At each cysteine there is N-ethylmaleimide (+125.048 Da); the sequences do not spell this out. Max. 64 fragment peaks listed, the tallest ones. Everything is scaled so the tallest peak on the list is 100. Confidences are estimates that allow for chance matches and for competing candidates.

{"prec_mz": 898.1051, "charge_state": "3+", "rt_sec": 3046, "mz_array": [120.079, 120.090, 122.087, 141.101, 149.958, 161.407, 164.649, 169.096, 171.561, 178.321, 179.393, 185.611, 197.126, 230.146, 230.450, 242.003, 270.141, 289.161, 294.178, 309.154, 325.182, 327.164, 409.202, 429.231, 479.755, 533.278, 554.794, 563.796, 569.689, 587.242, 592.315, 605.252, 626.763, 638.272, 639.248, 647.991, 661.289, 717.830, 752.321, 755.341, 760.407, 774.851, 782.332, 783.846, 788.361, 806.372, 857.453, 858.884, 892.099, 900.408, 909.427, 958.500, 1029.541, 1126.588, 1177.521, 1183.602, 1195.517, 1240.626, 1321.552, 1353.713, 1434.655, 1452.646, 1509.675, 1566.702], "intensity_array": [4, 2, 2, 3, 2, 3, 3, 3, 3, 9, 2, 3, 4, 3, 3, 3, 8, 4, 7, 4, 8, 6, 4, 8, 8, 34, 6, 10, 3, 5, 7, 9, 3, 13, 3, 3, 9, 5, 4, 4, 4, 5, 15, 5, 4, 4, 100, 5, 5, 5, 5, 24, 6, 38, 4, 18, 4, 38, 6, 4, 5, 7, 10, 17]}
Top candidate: SSGSQPHTPTGSAGSLGGPATPVQPFGGR
Chance of being right: 90%
Other candidates: none
Mods: none
Elemental formula: C114H178N36O40
Theoretical neutral mass: 2691.3001 Da
Bonds covered: 13 of 28
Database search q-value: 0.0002
Precursor neutral mass: 2691.293 Da
Fragment ions: y3 +GGR 289.161; y5 +PF 533.278; y7 +VQ 760.407; y8 +P 857.453; y8²⁺ 429.231; y9 +T 958.500; y9²⁺ 479.755; y10 +A 1029.541; y11 +P 1126.588; y11²⁺ 563.796; y12 +G 1183.602; y12²⁺ 592.315; y13 +G 1240.626; y14 +L 1353.713; b8 782.332; b13 1195.517; b14²⁺ +G 626.763; b16 +SL 1452.646; b17 +G 1509.675; b17²⁺ 755.341; b18 +G 1566.702; b18²⁺ 783.846; y11-H2O²⁺ 554.794; b13-H2O 1177.521; b15-H2O 1321.552; b15-H2O²⁺ 661.289; b16-H2O 1434.655; b16-H2O²⁺ 717.830; b18-H2O²⁺ 774.851; b20-H2O²⁺ 858.884; b21-H2O²⁺ 909.427; precursor-H2O³⁺ 892.099; internal PA-CO 141.101; internal PA 169.096; internal PV 197.126; internal PAT 270.141; internal PVQ 325.182; internal GPAT 327.164; imm. F 120.079

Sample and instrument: The study covers Yarrowia lipolytica and Rhodotorula toruloides. The sample: strain: IFO0880; material: cells; method: label-free data-dependent acquisition, Orbitrap Fusion Lumos. The protease used was trypsin. Note that fragmentation was by HCD.